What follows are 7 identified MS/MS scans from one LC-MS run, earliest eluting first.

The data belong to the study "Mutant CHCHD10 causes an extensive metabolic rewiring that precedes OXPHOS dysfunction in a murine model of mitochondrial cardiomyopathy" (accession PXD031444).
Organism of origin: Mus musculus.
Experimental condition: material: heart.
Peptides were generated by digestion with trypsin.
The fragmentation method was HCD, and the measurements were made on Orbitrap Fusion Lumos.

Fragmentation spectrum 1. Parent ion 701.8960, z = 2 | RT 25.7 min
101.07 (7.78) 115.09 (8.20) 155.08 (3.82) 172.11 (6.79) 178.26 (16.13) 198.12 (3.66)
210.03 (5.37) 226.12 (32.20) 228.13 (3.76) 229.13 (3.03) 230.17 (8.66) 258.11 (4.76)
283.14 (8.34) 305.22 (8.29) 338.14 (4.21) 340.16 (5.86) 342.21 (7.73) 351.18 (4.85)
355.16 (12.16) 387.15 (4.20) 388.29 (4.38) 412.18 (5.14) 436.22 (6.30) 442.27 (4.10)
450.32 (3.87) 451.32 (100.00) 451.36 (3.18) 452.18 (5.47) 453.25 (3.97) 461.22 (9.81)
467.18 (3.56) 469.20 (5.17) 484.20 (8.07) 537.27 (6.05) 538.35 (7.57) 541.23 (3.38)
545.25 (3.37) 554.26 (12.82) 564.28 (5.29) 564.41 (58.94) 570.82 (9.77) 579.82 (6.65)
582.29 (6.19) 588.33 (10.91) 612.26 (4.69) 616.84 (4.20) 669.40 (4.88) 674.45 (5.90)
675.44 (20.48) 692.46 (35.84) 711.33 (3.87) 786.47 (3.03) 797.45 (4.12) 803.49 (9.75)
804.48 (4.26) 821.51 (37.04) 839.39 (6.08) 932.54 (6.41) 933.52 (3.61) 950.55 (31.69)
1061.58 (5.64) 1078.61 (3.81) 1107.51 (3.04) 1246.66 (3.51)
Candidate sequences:
1. LGGPQEEQIK(+304.21) - 99%
Mods: a TMTpro tag on K10 | Intensity explained: 75% | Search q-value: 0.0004 | Precursor neutral mass: 1401.777 Da | Order not fixed by the main ion series: L1-G2
Peak identities: imm. Q 101.07, internal-GP 155.08, internal-PQ-CO 198.12, internal-PQ 226.12, b3 228.13, internal-QE 258.11, internal-GPQ 283.14, whole tag 305.22, internal-GGPQ 340.16, internal-PQE 355.16, internal-QEE 387.15, internal-GPQE 412.18, b5-NH3 436.22, y1 451.32, b5 453.25, internal-PQEE 484.20, b6-H2O 564.28, y2 564.41, y7-NH3(2+) 579.82, b6 582.29, y7(2+) 588.33, internal-PQEEQ 612.26, y8(2+) 616.84, y3-H2O 674.45, y3-NH3 675.44, y3 692.46, b7 711.33, y4-H2O 803.49, y4-NH3 804.48, y4 821.51, b8 839.39, y5-H2O 932.54, y5-NH3 933.52, y5 950.55, y6-NH3 1061.58, y6 1078.61

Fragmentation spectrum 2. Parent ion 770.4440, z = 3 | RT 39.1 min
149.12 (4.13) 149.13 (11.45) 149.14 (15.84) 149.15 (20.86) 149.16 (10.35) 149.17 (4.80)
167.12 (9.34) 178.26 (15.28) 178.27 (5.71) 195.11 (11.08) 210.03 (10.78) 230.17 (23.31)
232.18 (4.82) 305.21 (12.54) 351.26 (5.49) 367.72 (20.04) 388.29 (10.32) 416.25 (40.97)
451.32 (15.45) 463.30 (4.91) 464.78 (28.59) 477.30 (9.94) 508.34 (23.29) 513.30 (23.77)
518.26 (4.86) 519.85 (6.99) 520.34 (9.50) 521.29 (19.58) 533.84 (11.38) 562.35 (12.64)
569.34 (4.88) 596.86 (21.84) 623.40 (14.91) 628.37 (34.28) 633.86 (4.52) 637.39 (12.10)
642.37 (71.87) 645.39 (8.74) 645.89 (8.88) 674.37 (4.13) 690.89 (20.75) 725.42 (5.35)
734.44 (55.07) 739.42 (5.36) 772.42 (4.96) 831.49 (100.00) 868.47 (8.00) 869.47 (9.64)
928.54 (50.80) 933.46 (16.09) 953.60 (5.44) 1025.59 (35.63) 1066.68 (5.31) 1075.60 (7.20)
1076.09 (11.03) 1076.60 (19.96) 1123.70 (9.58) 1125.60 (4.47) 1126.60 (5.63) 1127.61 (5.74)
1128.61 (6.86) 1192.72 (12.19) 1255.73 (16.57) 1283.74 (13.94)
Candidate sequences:
1. (+304.21)-TDK(+304.21)LGC(+57.02)PPPPEGK(+304.21) as its M+1 isotope - 99%
Mods: a TMTpro tag on the N-terminus, a TMTpro tag on K3, carbamidomethylation on C6 and a TMTpro tag on K13 | Intensity explained: 63% | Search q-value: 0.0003 | Precursor neutral mass: 2308.310 Da (M+1 peak) | Order not fixed by the main ion series: T1-D2
Peak identities: internal-PP-CO 167.12, internal-PP 195.11, whole tag 305.21, y4(2+) 367.72, y5(2+) 416.25, y1 451.32, y6(2+) 464.78, b3(2+) 477.30, y2 508.34, y7(2+) 513.30, internal-PPPPE 518.26, b2 521.29, b4(2+) 533.84, b5(2+) 562.35, b6-NH3(2+) 633.86, y3 637.39, b6(2+) 642.37, b7(2+) 690.89, y4 734.44, b8(2+) 739.42, y5 831.49, y6 928.54, b3 953.60, y7 1025.59, b4 1066.68, b5 1123.70, a6 1255.73, b6 1283.74

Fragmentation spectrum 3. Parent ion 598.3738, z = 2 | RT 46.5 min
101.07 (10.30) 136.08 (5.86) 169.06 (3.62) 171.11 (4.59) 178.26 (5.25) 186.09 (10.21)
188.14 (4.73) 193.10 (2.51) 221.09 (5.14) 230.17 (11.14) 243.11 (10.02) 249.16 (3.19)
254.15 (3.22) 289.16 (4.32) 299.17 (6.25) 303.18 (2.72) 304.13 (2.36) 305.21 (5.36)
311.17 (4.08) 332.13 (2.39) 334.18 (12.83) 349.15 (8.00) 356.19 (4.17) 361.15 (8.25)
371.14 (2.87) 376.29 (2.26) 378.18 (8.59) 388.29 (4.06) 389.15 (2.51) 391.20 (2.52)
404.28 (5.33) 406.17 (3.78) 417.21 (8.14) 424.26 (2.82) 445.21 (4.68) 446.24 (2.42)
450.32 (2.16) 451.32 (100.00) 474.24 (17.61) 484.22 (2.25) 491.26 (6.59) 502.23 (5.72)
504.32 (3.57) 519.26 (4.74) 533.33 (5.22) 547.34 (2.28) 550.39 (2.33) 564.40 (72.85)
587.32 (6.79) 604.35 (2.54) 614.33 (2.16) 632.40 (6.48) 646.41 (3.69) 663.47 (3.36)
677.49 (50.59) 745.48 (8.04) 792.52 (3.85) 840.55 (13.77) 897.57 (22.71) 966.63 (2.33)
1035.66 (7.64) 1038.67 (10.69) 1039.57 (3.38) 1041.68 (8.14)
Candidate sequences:
1. IGQGYLIK(+304.21) - 99%
Mods: a TMTpro tag on K8 | Intensity explained: 64% | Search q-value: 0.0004 | Precursor neutral mass: 1194.733 Da | Order not fixed by the main ion series: I1-G2
Peak identities: imm. Q 101.07, imm. Y 136.08, b2 171.11, internal-GQ 186.09, internal-GY-CO 193.10, internal-GY 221.09, internal-GQG 243.11, b3 299.17, whole tag 305.21, internal-GYL 334.18, internal-QGY 349.15, b4 356.19, internal-GQGY 406.17, y1 451.32, a5 491.26, b5-NH3 502.23, b5 519.26, y2 564.40, b6-H2O 614.33, y3 677.49, y4 840.55, y5 897.57

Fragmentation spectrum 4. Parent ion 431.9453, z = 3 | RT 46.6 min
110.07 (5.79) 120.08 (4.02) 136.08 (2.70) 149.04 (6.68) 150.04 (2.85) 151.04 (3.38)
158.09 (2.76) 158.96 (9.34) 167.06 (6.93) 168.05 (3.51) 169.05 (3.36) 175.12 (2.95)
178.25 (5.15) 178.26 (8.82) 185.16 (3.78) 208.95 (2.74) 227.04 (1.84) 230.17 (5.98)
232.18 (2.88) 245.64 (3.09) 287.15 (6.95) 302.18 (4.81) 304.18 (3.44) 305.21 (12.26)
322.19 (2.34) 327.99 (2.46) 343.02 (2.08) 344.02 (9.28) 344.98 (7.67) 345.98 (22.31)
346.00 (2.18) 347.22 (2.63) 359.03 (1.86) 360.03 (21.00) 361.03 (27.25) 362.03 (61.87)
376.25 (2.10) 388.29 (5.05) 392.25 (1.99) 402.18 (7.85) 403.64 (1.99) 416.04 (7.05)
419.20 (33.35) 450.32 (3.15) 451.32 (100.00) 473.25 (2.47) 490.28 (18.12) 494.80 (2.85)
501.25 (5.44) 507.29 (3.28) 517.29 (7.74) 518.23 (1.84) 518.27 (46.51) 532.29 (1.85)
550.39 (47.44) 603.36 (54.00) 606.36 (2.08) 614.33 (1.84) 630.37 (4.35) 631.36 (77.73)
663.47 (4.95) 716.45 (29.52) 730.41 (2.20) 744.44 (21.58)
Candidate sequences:
1. FRDVIIVK(+304.21) - 99%
Mods: a TMTpro tag on K8 | Intensity explained: 61% | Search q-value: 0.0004 | Precursor neutral mass: 1292.814 Da | Order not fixed by the main ion series: F1-R2
Peak identities: imm. F 120.08, b2-NH3 287.15, b2 304.18, whole tag 305.21, b3-NH3 402.18, b3 419.20, y1 451.32, a4 490.28, b4-NH3 501.25, b4 518.27, y2 550.39, a5 603.36, b5-NH3 614.33, b5 631.36, y3 663.47, a6 716.45, b6 744.44

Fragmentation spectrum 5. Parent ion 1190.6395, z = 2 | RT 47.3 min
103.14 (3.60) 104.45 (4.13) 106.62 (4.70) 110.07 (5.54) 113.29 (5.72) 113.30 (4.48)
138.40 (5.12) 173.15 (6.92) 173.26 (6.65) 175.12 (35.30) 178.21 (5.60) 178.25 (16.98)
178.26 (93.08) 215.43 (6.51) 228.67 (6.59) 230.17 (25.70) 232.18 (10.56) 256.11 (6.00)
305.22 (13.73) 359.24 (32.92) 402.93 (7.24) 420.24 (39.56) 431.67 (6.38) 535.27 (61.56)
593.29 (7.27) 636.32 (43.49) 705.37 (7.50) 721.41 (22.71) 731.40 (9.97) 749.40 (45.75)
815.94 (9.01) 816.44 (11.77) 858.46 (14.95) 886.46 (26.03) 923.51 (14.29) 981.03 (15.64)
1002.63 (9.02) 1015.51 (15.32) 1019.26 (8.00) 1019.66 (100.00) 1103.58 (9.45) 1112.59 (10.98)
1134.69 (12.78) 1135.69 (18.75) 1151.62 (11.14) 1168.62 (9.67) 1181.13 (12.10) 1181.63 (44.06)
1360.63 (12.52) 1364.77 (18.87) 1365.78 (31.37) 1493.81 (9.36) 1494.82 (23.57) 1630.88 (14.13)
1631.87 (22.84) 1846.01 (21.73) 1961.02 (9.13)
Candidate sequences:
1. (+304.21)-DDTLHETEDVK(+304.21)EAIR as its M+1 isotope - 99%
Mods: a TMTpro tag on the N-terminus and a TMTpro tag on K11 | Intensity explained: 64% | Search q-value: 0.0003 | Precursor neutral mass: 2379.264 Da (M+1 peak) | Order not fixed by the main ion series: T7-E8, V10-E12, A13-I14
Peak identities: imm. H 110.07, y1 175.12, whole tag 305.22, y3 359.24, b1 420.24, b2 535.27, b3 636.32, a4 721.41, b4-H2O 731.40, b4 749.40, y11(2+) 815.94, y11(2+) M+1 816.44, b5 886.46, y6-NH3 1002.63, b6 1015.51, y6 1019.66, y7 1134.69, y7 M+1 1135.69, prec-H2O(2+) 1181.13, prec-NH3(2+) 1181.63, b9 1360.63, y9 1364.77, y9 M+1 1365.78, y10 1493.81, y10 M+1 1494.82, y11 1630.88

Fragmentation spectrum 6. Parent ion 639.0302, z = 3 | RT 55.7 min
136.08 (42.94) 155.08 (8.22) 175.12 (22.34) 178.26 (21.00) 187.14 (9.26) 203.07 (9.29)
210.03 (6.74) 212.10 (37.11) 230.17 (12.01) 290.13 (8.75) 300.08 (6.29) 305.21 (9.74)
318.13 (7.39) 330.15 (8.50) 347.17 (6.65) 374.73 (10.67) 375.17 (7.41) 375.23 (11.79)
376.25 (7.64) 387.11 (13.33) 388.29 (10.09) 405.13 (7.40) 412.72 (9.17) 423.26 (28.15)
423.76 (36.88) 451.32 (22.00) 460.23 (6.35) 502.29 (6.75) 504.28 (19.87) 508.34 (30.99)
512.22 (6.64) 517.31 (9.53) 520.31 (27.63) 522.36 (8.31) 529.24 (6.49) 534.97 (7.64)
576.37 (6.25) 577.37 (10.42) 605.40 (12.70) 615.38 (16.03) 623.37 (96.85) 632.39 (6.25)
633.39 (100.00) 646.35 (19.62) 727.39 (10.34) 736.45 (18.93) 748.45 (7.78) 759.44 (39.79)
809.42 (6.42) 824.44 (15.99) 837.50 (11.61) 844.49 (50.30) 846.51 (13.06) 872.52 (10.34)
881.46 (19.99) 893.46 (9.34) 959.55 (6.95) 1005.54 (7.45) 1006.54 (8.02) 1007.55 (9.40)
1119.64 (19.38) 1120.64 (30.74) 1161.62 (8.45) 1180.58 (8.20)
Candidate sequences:
1. (+304.21)-AGSLPNYATIN(+0.98)GK(+304.21) - 99%
Mods: a TMTpro tag on the N-terminus, deamidation on N11 and a TMTpro tag on K13 | Intensity explained: 46% | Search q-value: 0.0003 | Precursor neutral mass: 1914.069 Da | Order not fixed by the main ion series: G2-S3, P5-N6
Peak identities: imm. Y 136.08, internal-PN 212.10, whole tag 305.21, internal-PNY 375.17, b1 376.25, y1 451.32, b3-H2O 502.29, y2 508.34, b3 520.31, b4-H2O 615.38, y3 623.37, b4 633.39, y4 736.45, y5 837.50, b6 844.49, b7 1007.55, b9-H2O 1161.62

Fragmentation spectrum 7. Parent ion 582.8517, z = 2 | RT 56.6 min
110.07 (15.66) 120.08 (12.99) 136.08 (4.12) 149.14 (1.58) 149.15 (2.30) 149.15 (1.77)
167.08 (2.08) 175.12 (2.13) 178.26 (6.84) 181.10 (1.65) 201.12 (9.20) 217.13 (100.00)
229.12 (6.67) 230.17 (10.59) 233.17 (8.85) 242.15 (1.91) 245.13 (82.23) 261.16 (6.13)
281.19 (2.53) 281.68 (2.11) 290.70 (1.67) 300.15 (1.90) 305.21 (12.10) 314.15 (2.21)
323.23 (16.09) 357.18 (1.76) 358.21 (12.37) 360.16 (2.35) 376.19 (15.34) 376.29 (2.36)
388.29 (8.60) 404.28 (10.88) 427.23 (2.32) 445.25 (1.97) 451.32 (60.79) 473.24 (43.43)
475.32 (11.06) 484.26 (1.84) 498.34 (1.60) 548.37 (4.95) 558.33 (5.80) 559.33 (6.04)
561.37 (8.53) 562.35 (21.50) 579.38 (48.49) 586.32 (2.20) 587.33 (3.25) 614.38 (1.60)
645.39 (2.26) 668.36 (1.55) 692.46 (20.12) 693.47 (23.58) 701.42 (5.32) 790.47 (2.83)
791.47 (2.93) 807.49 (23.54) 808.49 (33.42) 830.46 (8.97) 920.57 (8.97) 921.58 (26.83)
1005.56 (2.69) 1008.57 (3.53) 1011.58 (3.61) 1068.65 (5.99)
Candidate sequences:
1. PFLDIQK(+304.21) - 98%
Mods: a TMTpro tag on K7 | Intensity explained: 67% | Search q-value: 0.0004 | Precursor neutral mass: 1163.689 Da | Order not fixed by the main ion series: P1-F2
Peak identities: imm. F 120.08, internal-LD-CO 201.12, a2 217.13, internal-LD 229.12, internal-FL-CO 233.17, internal-IQ 242.15, b2 245.13, internal-FL 261.16, whole tag 305.21, internal-DIQ 357.18, b3 358.21, internal-FLD 376.19, a4 445.25, y1 451.32, b4 473.24, a5 558.33, y2-H2O 561.37, y2-NH3 562.35, y2 579.38, b5 586.32, y3 692.46, y4 807.49, y5 920.57